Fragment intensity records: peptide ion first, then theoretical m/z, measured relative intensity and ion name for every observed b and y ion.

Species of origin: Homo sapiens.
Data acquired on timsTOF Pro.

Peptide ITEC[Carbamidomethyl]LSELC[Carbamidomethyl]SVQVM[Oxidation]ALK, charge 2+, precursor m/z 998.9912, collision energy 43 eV
331.234	644	y3
478.269	494	y4
504.212	537	b4
577.338	999	y5
617.296	591	b5
704.328	526	b6
705.396	430	y6
804.465	580	y7
833.371	408	b7
891.497	494	y8
946.455	451	b8
1051.527	548	y9
1106.486	290	b9
1164.612	269	y10
1193.518	516	b10
1293.654	236	y11
1380.686	580	y12
1420.645	354	b12

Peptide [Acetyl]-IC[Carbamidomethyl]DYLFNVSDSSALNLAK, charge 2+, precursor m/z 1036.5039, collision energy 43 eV
316.133	296	b2
331.234	289	y3
431.159	440	b3
445.277	355	y4
558.361	473	y5
594.223	999	b4
629.398	177	y6
707.307	539	b5
716.430	289	y7
803.462	381	y8
854.375	394	b6
918.489	66	y9
968.418	447	b7
1005.521	283	y10
1067.487	315	b8
1104.589	250	y11
1218.632	145	y12
1365.701	315	y13

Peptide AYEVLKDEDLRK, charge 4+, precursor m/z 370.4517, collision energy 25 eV
303.214	345	y2
388.201	486	y6²⁺
416.298	999	y3
452.248	663	y7²⁺
508.790	902	y8²⁺
531.325	575	y4
660.367	707	y5
775.394	97	y6
903.489	97	y7
1016.573	804	y8

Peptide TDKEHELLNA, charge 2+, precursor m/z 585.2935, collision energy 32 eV
345.177	484	b3
474.219	999	b4
559.309	346	y5
611.278	522	b5
696.367	223	y6
740.321	838	b6
825.410	338	y7
853.405	384	b7
953.505	415	y8
966.489	85	b8
1080.532	184	b9

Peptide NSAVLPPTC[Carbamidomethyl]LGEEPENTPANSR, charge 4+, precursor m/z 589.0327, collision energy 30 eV
376.194	576	y3
622.281	999	y11²⁺
707.334	970	y13²⁺
780.425	394	b8

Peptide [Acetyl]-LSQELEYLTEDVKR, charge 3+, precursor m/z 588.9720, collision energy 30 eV
243.134	437	b2
303.214	187	y2
323.680	978	y5²⁺
371.193	180	b3
374.203	603	y6²⁺
402.282	673	y3
430.745	430	y7²⁺
500.235	479	b4
512.277	215	y8²⁺
517.309	493	y4
576.798	250	y9²⁺
613.319	139	b5
633.340	444	y10²⁺
646.352	569	y5
697.862	361	y11²⁺
742.362	805	b6
747.400	999	y6
761.891	534	y12²⁺
805.407	694	y13²⁺
860.484	597	y7
905.425	173	b7
1023.547	389	y8
1152.589	402	y9
1265.674	243	y10

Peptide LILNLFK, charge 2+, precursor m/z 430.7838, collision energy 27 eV
227.175	785	b2
407.265	392	y3
454.302	999	b4
521.308	559	y4
634.392	738	y5
747.476	547	y6

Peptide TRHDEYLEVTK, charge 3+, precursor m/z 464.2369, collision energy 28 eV
248.160	705	y2
255.625	881	b4²⁺
258.156	772	b2
295.181	210	y5²⁺
320.146	789	b5²⁺
347.229	764	y3
376.713	890	y6²⁺
395.215	621	b3
401.678	999	b6²⁺
458.220	571	b7²⁺
476.271	361	y4
510.242	462	b4
522.741	630	b8²⁺
589.356	210	y5
639.284	604	b5
752.419	285	y6
802.348	84	b6
881.461	378	y7
915.432	176	b7
1044.474	428	b8

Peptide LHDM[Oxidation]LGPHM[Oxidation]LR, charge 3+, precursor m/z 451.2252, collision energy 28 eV
251.150	638	b2
286.652	529	y4²⁺
288.203	470	y2
335.179	428	y5²⁺
363.689	730	y6²⁺
366.177	630	b3
390.689	982	b7²⁺
420.231	798	y7²⁺
435.238	839	y3
459.219	663	b8²⁺
493.749	462	y8²⁺
513.213	881	b4
551.263	873	y9²⁺
572.297	999	y4
589.278	378	b10²⁺
619.792	680	y10²⁺
626.297	613	b5
669.350	428	y5
683.318	319	b6
726.372	999	y6
780.371	386	b7
839.456	193	y7

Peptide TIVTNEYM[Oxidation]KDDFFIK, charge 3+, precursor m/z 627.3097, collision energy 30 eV
260.197	262	y2
314.207	460	b3
407.265	92	y3
530.263	283	y8²⁺
554.334	730	y4
611.794	439	y9²⁺
663.798	312	b11²⁺
669.361	411	y5
676.316	567	y10²⁺
733.337	468	y11²⁺
783.861	701	y12²⁺
784.388	411	y6
833.395	999	y13²⁺
912.483	198	y7
1059.518	191	y8
1222.581	142	y9
1351.624	191	y10

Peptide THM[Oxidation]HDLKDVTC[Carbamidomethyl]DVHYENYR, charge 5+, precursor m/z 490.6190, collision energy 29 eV
239.114	725	b2
319.621	588	b5²⁺
338.182	240	y2
386.149	438	b3
441.199	999	y6²⁺
452.225	821	y3
490.733	363	y7²⁺
497.724	698	b8²⁺
548.246	534	y8²⁺
581.268	540	y4
628.262	534	y9²⁺
638.235	322	b5
728.320	308	y11²⁺
744.331	958	y5
751.319	198	b6
881.390	410	y6
980.458	280	y7

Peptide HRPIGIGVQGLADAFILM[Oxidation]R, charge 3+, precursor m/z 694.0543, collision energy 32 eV
294.167	279	b2
322.154	437	y2
366.219	522	b7²⁺
415.753	918	b8²⁺
435.238	153	y3
441.231	297	y7²⁺
479.783	999	b9²⁺
504.304	103	b4
508.293	648	b10²⁺
548.323	373	y4
561.326	185	b5
564.835	841	b11²⁺
600.354	356	b12²⁺
625.832	297	y11²⁺
657.867	274	b13²⁺
674.410	419	b6
693.386	288	b14²⁺
695.391	261	y5
731.431	742	b7
766.428	239	y6
766.920	189	b15²⁺
788.929	360	y15²⁺
823.462	234	b16²⁺
830.500	486	b8
881.455	292	y7
952.492	211	y8
953.522	243	b18²⁺
958.558	194	b9
1015.580	103	b10
1065.576	171	y9
1122.598	261	y10
1128.664	95	b11
1250.656	103	y11
1532.833	50	b15

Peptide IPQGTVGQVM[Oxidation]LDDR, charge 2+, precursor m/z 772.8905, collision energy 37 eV
290.146	721	y2
339.203	886	b3
396.224	999	b4
405.173	566	y3
497.272	752	b5
518.257	659	y4
596.340	124	b6
653.362	463	b7
665.292	330	y5
764.361	433	y6
781.420	587	b8
892.419	556	y7
949.441	525	y8
1048.509	453	y9
1149.557	433	y10
1206.578	566	y11
1255.635	227	b12
1334.637	536	y12